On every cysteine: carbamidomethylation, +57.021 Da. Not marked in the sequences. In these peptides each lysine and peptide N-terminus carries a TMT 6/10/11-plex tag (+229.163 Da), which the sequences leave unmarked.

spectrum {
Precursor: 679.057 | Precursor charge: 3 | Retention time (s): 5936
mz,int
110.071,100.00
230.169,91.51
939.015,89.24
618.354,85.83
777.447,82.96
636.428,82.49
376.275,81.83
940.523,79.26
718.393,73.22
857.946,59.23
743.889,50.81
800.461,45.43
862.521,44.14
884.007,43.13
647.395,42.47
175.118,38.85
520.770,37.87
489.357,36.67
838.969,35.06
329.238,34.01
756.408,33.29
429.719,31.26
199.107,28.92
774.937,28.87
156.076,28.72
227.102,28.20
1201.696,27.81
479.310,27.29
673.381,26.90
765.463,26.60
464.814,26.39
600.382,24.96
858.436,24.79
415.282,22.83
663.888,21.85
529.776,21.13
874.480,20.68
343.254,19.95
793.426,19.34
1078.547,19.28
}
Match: LKEQYDAELQALR
Confidence: very high
Mods: only the fixed ones; Chemical formula: C85[13C]8H153N21[15N]2O27; Theoretical neutral mass: 2034.1515 Da; Bond coverage: 9 of 12; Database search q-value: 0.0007; Measured neutral mass: 2034.149 Da
Peaks accounted for:
230.169,tag ion
618.354,b6++
718.393,b8++
800.461,y7
175.118,y1
838.969,b10++
774.937,b9++
479.310,b4++
673.381,prec-NH3+++
600.382,y5
415.282,b3++
874.480,b11++
343.254,b1
1078.547,y9

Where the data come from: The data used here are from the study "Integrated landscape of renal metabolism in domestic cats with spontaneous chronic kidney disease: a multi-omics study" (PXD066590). Source organism: Felis catus. Sample conditions: material: kidney medulla. The peptides result from digestion with trypsin. Instrument for these spectra: Orbitrap Fusion Lumos.